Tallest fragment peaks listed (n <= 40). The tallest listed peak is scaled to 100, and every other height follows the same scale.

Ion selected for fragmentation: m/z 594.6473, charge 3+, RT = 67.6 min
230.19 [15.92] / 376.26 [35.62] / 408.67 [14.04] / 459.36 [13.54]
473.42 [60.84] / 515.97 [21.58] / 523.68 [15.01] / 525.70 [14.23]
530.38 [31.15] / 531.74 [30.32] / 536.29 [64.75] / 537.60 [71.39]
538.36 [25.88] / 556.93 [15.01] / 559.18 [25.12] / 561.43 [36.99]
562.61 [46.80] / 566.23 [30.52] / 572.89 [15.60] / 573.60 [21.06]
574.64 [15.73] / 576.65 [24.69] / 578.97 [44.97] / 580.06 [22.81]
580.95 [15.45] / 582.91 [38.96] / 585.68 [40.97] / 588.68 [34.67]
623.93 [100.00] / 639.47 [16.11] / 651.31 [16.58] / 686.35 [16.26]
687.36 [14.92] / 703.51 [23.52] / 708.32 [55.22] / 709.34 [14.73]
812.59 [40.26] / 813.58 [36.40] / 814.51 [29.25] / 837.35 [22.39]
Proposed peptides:
1. [TMT6plex]-RMSVIEEGDC[Carbamidomethyl]K[TMT6plex] [almost certain]
Chemical formula: C68[13C]8H130N18[15N]2O24S2 | Precursor error: -0.9 ppm | Intensity explained: 44% | Bonds covered: 6 of 10 | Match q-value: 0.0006 | Protein match: Glycogen phosphorylase, brain form (Pygb, Q8CI94)
Assignments:
  376.26 y1
  408.67 b5(2+)
  473.42 b6(2+)
  536.29 y2
  537.60 b7(2+)
  566.23 b8(2+)
  588.68 prec-H2O(3+)
  623.93 b9(2+)
  651.31 y3
  686.35 b4-NH3
  708.32 y4
  709.34 y4 M+1
  837.35 y5

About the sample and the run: The sample material stems from Mus musculus. Digestion of the proteins employed trypsin. Fragmentation: CID; instrument: Orbitrap Fusion Lumos. MS2 resolution: low (0.5 m/z tolerance).